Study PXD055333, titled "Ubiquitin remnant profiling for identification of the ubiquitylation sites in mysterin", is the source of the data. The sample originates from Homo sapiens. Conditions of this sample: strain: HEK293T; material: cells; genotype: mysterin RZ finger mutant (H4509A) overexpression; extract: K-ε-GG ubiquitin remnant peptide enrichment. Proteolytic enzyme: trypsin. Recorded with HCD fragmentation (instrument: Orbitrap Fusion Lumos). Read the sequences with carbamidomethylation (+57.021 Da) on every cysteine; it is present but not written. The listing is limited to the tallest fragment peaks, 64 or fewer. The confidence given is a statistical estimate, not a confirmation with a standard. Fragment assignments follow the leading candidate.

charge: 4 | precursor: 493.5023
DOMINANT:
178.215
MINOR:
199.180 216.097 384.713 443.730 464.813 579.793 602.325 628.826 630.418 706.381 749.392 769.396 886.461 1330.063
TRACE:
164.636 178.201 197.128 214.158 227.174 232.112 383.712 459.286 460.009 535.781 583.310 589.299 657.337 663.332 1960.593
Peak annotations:
602.325  y5
749.392  y6 +F
886.461  y7 +H
443.730  y7 2+
535.781  y9 2+ +SP
628.826  y11 2+ +VS
214.158  a2
Call: QLAK(+114.04)CVSSPHFQVAER
Reliability: very likely, 85%
Molecular formula: C84H135N27O26S
Intensity explained: 21%
Neutral mass: 1969.980 Da
Order not fixed by the main ion series: Q1-C5, V6-S7, S8-P9, Q12-R16